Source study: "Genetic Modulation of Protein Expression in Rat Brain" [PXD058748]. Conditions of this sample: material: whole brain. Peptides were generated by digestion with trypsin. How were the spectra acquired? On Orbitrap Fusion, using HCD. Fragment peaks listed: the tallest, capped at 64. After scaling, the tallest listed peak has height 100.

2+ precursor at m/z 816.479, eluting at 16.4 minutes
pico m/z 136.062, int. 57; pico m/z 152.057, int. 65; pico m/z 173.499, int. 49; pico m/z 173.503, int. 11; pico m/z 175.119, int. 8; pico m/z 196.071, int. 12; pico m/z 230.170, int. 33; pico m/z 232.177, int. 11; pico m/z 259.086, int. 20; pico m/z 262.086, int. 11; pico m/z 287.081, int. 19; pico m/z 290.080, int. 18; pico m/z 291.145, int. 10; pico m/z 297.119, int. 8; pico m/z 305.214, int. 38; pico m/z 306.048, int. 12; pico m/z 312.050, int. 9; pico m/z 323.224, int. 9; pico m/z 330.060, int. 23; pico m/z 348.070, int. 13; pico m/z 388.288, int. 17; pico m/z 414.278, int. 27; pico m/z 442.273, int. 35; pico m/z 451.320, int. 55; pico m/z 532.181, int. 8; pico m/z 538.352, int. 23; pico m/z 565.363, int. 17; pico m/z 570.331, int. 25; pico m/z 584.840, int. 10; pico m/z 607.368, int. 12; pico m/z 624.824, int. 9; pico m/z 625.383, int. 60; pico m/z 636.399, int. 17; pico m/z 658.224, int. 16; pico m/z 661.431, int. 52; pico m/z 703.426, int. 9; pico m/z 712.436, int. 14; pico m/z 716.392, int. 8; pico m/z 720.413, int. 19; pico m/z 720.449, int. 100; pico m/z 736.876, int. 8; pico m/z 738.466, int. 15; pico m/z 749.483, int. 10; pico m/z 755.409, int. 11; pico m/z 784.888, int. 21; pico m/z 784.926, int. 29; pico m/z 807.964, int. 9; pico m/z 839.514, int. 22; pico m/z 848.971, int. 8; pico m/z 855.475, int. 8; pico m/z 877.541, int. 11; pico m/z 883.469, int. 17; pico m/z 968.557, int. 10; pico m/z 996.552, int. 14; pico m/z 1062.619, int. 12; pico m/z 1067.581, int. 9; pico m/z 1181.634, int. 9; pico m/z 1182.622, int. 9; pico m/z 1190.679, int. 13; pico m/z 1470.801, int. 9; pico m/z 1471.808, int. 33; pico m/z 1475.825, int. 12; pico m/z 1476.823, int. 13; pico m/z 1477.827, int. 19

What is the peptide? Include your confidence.
[TMTpro]-HQGQQLANK[TMTpro], 99%

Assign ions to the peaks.
- y(1) +K[TMTpro], 451.320
- y(2) +N, 565.363
- y(3) +A, 636.399
- y(4) +L, 749.483
- y(5) +Q, 877.541
- y(7) +GQ, 1062.619
- y(8) +Q, 1190.679
- b(1) +[TMTpro]-H, 442.273
- b(2) +Q, 570.331
- b(4) +GQ, 755.409
- b(5) +Q, 883.469
- b(6) +L, 996.552
- b(7) +A, 1067.581
- b(8) +N, 1181.634
- a(1), 414.278
- a(5), 855.475
- a(6), 968.557
- p-17^2, 807.964
- cleaved tag, 305.214

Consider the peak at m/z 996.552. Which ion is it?
m/z 996.552 is identified as b(6), representing the first 6 residues (HQGQQL), charge 1+.